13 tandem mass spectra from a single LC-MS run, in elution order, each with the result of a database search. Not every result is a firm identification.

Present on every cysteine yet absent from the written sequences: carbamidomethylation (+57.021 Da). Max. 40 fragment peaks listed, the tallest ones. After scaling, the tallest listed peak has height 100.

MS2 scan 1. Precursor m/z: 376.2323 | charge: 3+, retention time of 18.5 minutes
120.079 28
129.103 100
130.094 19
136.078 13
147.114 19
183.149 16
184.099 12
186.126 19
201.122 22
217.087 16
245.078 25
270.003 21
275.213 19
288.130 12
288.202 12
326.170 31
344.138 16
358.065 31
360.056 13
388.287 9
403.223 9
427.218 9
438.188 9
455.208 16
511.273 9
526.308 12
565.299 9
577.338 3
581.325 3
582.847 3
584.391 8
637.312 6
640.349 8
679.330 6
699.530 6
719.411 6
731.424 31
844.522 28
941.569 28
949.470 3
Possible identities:
- GKPLDEVLKK 85%
Formula: C51H91N13O15
Fragment annotation: {"y1-H2O": 129.10, "y1": 147.11, "b2": 186.13, "y2": 275.21, "int. PLD": 326.17, "y3": 388.29, "y6": 731.42, "y7": 844.52, "y8": 941.57}

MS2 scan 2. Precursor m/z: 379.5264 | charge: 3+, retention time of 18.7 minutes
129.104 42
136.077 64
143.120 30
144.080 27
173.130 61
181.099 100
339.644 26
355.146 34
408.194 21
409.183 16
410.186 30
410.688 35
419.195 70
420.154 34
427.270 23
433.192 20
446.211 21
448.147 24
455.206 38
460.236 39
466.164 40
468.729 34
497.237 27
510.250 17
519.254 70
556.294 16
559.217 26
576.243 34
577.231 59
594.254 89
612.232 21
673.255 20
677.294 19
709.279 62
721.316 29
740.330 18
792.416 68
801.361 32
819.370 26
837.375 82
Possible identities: not identified

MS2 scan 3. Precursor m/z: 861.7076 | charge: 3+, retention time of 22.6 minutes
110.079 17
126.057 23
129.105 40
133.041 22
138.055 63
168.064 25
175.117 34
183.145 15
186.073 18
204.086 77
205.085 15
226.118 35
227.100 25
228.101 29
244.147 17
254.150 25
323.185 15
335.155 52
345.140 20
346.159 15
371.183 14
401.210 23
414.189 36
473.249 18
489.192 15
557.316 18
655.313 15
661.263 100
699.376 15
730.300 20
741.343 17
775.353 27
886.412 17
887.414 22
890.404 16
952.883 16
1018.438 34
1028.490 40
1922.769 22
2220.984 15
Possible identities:
- TTCGKLEEDTENCPFEDRPER 90%
Formula: C104H163N31O42S2
Fragment annotation: {"y1": 175.12, "int. TEN": 345.14, "y3": 401.21, "y4": 557.32, "y5-NH3": 655.31, "y12²⁺": 775.35, "y15-H2O²⁺": 952.88, "y16²⁺": 1018.44, "y8-NH3": 1028.49, "y15": 1922.77, "y18": 2220.98}

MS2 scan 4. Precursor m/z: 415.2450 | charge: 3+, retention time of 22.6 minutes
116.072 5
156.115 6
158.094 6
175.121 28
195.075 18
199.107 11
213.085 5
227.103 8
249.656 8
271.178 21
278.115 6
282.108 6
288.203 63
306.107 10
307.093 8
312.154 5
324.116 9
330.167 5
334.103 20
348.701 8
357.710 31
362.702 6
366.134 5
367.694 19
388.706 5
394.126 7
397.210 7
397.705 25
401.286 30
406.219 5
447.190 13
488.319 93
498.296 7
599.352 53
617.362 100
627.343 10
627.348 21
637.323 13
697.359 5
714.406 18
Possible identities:
- NKEVRESLLR 50%
Fragment annotation: {"y1-NH3": 158.09, "y1": 175.12, "y2-NH3": 271.18, "y2": 288.20, "int. ESL-H2O": 312.15, "int. ESL": 330.17, "y3": 401.29, "y4": 488.32, "y5-H2O": 599.35, "y5": 617.36}

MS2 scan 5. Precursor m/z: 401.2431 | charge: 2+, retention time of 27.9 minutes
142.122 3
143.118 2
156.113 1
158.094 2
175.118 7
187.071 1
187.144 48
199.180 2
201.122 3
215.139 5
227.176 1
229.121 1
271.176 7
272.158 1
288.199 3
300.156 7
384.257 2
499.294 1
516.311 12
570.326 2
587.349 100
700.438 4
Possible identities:
- TIADIIR 90%
Formula: C35H64N10O11
Fragment annotation: {"y1-NH3": 158.09, "y1": 175.12, "int. AD": 187.07, "a2": 187.14, "int. II-CO": 199.18, "b2": 215.14, "int. II": 227.18, "y2-NH3": 271.18, "y2": 288.20, "int. IAD": 300.16, "y3-NH3": 384.26, "y4-NH3": 499.29, "y4": 516.31, "y5-NH3": 570.33, "y5": 587.35, "y6": 700.44}

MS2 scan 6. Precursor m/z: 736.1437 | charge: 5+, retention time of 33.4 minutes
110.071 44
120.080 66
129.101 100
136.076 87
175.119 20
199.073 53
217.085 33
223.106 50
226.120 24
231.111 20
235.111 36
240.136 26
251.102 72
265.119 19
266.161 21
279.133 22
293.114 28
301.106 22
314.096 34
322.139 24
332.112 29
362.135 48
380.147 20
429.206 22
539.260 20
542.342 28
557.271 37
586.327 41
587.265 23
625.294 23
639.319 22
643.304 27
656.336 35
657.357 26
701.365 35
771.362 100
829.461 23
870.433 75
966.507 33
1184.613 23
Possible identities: no peptide assigned

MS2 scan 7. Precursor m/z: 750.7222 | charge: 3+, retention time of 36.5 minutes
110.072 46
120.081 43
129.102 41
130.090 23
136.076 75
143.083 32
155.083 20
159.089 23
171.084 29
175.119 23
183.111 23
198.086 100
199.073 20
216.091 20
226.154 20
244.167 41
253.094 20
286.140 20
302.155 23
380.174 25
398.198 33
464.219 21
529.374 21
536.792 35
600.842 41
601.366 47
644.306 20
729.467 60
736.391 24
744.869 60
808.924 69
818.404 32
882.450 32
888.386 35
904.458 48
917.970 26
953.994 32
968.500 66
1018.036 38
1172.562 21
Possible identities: unknown

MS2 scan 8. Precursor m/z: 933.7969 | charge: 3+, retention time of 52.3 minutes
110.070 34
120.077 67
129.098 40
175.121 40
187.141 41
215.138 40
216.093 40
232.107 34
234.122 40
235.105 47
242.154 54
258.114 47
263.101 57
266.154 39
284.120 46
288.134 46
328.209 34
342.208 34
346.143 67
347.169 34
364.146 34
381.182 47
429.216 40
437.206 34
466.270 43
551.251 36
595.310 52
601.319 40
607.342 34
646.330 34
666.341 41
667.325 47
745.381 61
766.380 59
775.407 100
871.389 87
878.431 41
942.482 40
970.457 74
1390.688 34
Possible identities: no peptide assigned

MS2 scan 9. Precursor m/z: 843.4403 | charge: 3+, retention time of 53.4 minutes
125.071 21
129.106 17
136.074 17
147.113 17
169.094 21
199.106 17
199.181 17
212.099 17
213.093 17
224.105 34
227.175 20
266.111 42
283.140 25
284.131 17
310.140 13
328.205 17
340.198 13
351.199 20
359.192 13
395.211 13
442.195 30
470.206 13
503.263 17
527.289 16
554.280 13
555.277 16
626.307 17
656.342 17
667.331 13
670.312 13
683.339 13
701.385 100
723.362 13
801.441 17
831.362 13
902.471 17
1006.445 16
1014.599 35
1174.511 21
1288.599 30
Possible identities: unidentified

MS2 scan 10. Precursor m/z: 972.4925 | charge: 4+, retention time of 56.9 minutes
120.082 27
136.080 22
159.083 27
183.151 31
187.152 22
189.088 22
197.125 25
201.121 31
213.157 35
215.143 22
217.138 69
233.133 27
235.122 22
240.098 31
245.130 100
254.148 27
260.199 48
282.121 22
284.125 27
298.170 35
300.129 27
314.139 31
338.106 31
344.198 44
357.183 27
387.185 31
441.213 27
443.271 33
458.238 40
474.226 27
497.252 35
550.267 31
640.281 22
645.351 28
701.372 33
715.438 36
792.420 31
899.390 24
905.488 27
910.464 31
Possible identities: none found

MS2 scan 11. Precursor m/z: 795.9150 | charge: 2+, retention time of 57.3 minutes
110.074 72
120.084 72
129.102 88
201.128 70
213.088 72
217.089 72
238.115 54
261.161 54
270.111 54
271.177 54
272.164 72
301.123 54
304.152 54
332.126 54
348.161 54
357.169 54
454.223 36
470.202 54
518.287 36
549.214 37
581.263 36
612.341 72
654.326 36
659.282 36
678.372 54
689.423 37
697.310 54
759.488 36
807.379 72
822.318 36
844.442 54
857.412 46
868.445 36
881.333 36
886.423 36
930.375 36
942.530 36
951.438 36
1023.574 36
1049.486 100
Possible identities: no peptide assigned

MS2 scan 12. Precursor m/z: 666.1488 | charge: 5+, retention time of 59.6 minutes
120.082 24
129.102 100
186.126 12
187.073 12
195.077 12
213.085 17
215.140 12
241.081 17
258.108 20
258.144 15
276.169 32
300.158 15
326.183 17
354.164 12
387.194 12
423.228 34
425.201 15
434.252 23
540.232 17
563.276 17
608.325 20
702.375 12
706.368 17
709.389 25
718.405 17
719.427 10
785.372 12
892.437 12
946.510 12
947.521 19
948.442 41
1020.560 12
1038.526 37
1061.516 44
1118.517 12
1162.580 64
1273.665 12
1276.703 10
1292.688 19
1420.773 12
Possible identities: not identified

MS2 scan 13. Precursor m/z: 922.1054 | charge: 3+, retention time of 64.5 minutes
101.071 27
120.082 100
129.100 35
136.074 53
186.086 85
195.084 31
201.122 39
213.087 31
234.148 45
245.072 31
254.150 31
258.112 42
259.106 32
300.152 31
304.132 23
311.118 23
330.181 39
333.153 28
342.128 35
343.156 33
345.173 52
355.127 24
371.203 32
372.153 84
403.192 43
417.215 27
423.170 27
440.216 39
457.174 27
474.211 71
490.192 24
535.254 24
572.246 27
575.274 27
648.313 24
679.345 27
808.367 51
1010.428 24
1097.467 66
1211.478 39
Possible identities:
- NAADLYFSLLQGFINSSDESTQESK 90%
Formula: C120H182N30O45
Fragment annotation: {"immonium Q": 101.07, "immonium F": 120.08, "immonium Y": 136.07, "b2": 186.09, "y2": 234.15, "int. QE": 258.11, "y3-H2O": 345.17, "b4-NH3": 355.13, "b4": 372.15, "y4-NH3": 474.21, "y5-NH3": 575.27, "y7": 808.37, "y9": 1010.43, "y10": 1097.47}

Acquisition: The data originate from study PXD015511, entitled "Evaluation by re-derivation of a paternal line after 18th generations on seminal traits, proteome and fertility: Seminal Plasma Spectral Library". The sample is from Oryctolagus cuniculus. The study asks whether 18 generations of selection for daily weight gain in a paternal rabbit line changed semen traits, the seminal plasma and sperm proteome, and fertility, by comparing two groups re-derived from vitrified embryos. These runs form a spectral library: a pool of seminal plasma from both groups, split into gel slices and run in data-dependent mode to support later SWATH quantification. Pooled seminal plasma was resolved by 1D SDS-PAGE into 5 slices, in-gel trypsin digested, and analysed by nano-LC (C18, 30 min gradient) on a TripleTOF 5600 in data-dependent acquisition for a spectral library. Conditions of this sample: strain: paternal line R; material: seminal plasma; extract: 1D SDS-PAGE gel slices, in-gel trypsin digest. Proteins were cut into peptides with trypsin. Instrument | TripleTOF 5600.